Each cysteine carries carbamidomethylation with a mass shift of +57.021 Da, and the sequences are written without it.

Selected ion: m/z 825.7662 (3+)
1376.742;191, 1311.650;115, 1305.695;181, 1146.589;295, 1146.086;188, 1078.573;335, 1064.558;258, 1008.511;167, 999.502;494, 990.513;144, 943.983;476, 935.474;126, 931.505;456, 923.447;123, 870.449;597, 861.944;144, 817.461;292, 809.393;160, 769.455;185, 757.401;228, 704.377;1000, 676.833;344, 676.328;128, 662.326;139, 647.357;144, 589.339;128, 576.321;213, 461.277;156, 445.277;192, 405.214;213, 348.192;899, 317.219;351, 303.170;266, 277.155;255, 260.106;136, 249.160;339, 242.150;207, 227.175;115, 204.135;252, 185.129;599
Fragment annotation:
- 204.135: y2 +GK
- 317.219: y3 +L
- 445.277: y4 +Q
- 576.321: y5 +M
- 647.357: y6 +A
- 704.377: y7 +G
- 817.461: y8 +I
- 931.505: y9 +N
- 1078.573: y10 +F
- 1305.695: y12 +NL
- 1376.742: y13 +A
- 757.401: y14 2+ +H
- 870.449: y16 2+ +PE
- 943.983: y17 2+ +F
- 1064.558: y19 2+ +LQ
- 1146.086: y20 2+ +Y
- 185.129: b2 +AL
- 348.192: b3 +Y
- 461.277: b4 +L
- 589.339: b5 +Q
- 861.944: y16-NH3 2+
- 935.474: y17-NH3 2+
- 999.502: y18-NH3 2+
- 242.150: int(LQ)
- 249.160: int(LY-CO)
- 260.106: int(MQ)
- 277.155: int(LY)
- 405.214: int(YLQ)
- 662.326: int(PEHANL)
- 1146.589: y20 2+ M+1
Assignment: ALYLQFPEHANLFNIGAMQLGK (99%)
Modifications: none; Chemical formula: C115H175N29O30S; Mass error: -0.5 ppm; Explained intensity: 84%; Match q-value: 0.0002; Precursor neutral mass: 2474.277 Da

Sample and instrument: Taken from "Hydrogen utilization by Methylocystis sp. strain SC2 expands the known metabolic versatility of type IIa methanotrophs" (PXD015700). The sample originates from Methylocystis hydrogenophila. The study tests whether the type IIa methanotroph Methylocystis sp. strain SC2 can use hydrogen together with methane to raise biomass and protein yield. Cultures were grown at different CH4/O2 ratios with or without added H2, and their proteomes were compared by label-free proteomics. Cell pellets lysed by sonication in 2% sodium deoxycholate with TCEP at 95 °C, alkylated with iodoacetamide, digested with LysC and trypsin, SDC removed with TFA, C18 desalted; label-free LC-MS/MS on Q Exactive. Sample conditions: strain: SC2; material: cells. Enzyme used for proteolysis: trypsin. The mass spectrometer used for acquisition was Q Exactive.